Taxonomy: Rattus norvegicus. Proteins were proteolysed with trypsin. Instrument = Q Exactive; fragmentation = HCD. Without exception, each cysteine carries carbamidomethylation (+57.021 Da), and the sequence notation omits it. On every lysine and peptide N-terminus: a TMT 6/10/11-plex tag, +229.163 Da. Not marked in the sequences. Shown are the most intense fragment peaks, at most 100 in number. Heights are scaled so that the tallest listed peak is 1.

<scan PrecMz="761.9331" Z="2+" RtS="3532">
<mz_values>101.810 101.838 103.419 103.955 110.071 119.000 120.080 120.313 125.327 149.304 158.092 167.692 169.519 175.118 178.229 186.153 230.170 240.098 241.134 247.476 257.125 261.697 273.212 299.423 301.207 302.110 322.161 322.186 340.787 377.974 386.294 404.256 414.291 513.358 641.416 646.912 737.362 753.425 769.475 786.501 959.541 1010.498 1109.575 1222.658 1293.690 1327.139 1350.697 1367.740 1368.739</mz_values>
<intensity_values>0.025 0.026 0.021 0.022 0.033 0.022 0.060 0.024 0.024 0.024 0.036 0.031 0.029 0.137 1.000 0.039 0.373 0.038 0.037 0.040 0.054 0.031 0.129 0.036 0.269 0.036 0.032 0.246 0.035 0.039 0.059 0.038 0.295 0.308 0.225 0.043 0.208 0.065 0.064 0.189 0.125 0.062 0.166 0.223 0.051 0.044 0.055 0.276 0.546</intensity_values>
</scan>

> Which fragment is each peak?
175.118,y1
322.186,y2
1010.498,y7
1109.575,y8
1222.658,y9
301.207,b1
414.291,b2
513.358,b3
641.416,b4
769.475,b5
959.541,b6
158.092,y1-17
737.362,y5-17
273.212,a1
386.294,a2
257.125,int QQ
120.080,imm(F)
230.170,tag ion

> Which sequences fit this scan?
ALVQQW(kyn)LEFR
Confidence: 0.90

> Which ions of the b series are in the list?
b1, b2, b3, b4, b5 and b6.

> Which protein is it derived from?
Eukaryotic translation elongation factor 1 epsilon 1 (Eef1e1, A0A8I6A4G8), residues 69 to 78.

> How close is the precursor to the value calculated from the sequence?
The calculated value is m/z 761.9326, and the resulting error is +0.7 ppm.

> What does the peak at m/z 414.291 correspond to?
m/z 414.291 is identified as b2, representing the first 2 residues (AL), charge 1+.